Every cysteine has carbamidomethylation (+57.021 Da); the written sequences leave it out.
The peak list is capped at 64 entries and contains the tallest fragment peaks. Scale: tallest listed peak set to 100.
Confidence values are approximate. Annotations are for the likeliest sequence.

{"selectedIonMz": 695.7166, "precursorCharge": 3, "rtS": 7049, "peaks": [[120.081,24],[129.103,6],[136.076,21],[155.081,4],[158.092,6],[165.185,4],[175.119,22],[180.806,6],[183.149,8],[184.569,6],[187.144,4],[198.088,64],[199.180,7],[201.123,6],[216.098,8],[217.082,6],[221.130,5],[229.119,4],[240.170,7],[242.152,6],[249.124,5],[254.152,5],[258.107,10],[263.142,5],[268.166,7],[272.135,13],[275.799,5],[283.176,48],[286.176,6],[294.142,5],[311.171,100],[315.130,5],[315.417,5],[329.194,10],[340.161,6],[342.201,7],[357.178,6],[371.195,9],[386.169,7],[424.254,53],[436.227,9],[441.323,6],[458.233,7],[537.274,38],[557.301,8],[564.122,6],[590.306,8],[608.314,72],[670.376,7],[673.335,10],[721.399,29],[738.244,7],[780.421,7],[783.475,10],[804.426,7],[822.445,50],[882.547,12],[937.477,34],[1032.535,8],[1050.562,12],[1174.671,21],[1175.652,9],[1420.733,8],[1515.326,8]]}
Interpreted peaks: F immonium (120.081) | y1-17 (158.092) | y1 (175.119) | b2 (198.088) | int. ID-28 (201.123) | int. DT (217.082) | int. TF-28 (221.130) | int. ID (229.119) | int. LQ (242.152) | int. TF (249.124) | int. DAA (258.107) | int. TLA-18 (268.166) | y2-17 (272.135) | a3 (283.176) | int. TLA (286.176) | b3 (311.171) | int. QDA (315.130) | int. LID (342.201) | int. LQD (357.178) | int. DAAL (371.195) | int. QDAA (386.169) | b4 (424.254) | y3 (436.227) | y4 (537.274) | y5-18 (590.306) | y5 (608.314) | y6 (721.399) | b7 (780.421) | y7-18 (804.426) | y7 (822.445) | y8 (937.477) | y9-18 (1032.535) | y9 (1050.562) | y13 (1420.733)
Hits:
1. [Carbamyl]-GPLLLQDAALIDTLATFNR - good, 90%
Mods: carbamylation on the N-terminus
Theoretical neutral mass: 2084.1266 Da
Mass error: +0.7 ppm
Share of listed intensity explained: 75%
Bonds covered: 13 of 18
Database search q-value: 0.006
Order not shown by the fragments: G1-P2, L5-Q6, A8-L10, F17-N18

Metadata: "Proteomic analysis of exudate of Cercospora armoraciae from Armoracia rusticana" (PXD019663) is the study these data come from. Source species: Cercospora armoraciae. Recorded for this sample: material: hyphal exudate droplets; medium: potato dextrose agar; time: 20 days growth. The proteins underwent trypsin digestion. Instrument of acquisition: Orbitrap Fusion Lumos.